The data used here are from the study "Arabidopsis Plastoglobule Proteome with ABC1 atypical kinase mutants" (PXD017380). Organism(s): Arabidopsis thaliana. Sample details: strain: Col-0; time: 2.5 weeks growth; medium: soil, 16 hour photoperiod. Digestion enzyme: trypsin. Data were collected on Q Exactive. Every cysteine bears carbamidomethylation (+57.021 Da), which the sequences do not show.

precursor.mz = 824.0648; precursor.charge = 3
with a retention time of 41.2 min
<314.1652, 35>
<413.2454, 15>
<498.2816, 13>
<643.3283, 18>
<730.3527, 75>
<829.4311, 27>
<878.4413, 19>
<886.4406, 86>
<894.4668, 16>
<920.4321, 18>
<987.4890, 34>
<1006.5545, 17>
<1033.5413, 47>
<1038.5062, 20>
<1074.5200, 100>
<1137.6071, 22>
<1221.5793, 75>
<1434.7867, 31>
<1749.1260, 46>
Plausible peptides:
* VVDVLATDESGYFSTGVSFYGTR - high
Chemical formula: C111H164N26O38
Calculated monoisotopic mass: 2469.1700 Da
Explained intensity: 65%
Bond coverage: 9 of 22
Measured neutral mass: 2469.173 Da
Peak annotations: 643.3283 y5, 730.3527 y6, 829.4311 y7, 886.4406 y8, 987.4890 y9, 1074.5200 y10, 1221.5793 y11, 314.1652 b3, 413.2454 b4